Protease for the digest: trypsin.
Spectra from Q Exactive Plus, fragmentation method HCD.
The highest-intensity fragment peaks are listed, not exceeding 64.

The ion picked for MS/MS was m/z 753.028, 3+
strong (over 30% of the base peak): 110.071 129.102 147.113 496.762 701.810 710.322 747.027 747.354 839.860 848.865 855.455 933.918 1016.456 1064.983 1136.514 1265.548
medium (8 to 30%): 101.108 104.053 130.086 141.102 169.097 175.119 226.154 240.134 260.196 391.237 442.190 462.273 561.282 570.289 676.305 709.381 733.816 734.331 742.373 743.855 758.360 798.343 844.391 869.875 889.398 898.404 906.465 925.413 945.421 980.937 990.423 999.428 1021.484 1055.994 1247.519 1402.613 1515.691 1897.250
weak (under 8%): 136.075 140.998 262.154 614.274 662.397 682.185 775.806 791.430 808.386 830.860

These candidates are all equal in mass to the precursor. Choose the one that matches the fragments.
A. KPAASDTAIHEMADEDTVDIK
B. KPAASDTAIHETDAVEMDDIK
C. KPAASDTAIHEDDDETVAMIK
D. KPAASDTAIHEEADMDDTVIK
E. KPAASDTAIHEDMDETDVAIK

C, KPAASDTAIHEDDDETVAMIK. How many b and y ions match? 21 for A, 21 for B, 33 for C, 21 for D and 22 for E.

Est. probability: 0.99
Fragment annotation:
  101.11 a1
  104.05 M immonium
  110.07 H immonium
  129.10 y1-H2O
  130.09 y1-NH3
  141.10 internal-PA-CO
  147.11 y1
  169.10 internal-PA
  226.15 b2
  240.13 internal-PAA
  260.20 y2
  391.24 y3
  442.19 internal-PAASD
  462.27 y4
  496.76 b10 2+
  561.28 b11 2+
  570.29 b6
  662.40 y6
  676.31 b13 2+
  701.81 y12 2+
  710.32 y20 3+
  733.82 b14 2+
  742.37 b8
  747.03 p-H2O 3+
  747.35 p-NH3 3+
  758.36 y13 2+
  791.43 y7
  798.34 b15 2+
  839.86 b16-H2O 2+
  844.39 y15 2+
  848.87 b16 2+
  855.46 b9
  889.40 b17-H2O 2+
  898.40 b17 2+
  906.47 y8
  925.41 b18-NH3 2+
  933.92 b18 2+
  945.42 y17 2+
  980.94 y18 2+
  990.42 b19-H2O 2+
  999.43 b19 2+
  1016.46 y19 2+
  1021.48 y9
  1055.99 b20 2+
  1064.98 y20 2+
  1136.51 y10
  1265.55 y11
  1402.61 y12
  1515.69 y13